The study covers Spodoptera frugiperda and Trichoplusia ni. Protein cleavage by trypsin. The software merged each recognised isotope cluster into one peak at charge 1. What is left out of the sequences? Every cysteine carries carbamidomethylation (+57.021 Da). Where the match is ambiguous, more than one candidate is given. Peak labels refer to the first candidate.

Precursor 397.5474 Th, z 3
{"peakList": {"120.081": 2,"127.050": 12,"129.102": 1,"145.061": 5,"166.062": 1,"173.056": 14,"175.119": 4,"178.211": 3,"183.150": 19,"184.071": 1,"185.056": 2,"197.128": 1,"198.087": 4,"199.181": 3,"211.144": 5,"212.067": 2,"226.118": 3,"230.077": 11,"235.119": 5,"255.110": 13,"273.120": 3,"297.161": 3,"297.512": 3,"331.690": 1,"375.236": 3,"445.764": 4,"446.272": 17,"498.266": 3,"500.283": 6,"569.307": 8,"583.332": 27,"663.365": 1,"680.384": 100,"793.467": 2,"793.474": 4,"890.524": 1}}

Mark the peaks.
145.061 (a2) | 173.056 (b2) | 175.119 (y1) | 183.150 (internal PL-CO) | 211.144 (internal PL) | 212.067 (b3-H2O) | 226.118 (internal GAP) | 230.077 (b3) | 235.119 (internal PH) | 331.690 (y6-H2O++) | 375.236 (y3) | 445.764 (y8++) | 446.272 (y4) | 583.332 (y5) | 680.384 (y6) | 793.467 (y7) | 890.524 (y8)

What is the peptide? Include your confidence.
  GDGAPLPHASLR - almost certain, 99%

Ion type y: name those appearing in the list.
y1, y3, y4, y5, y6, y7 and y8.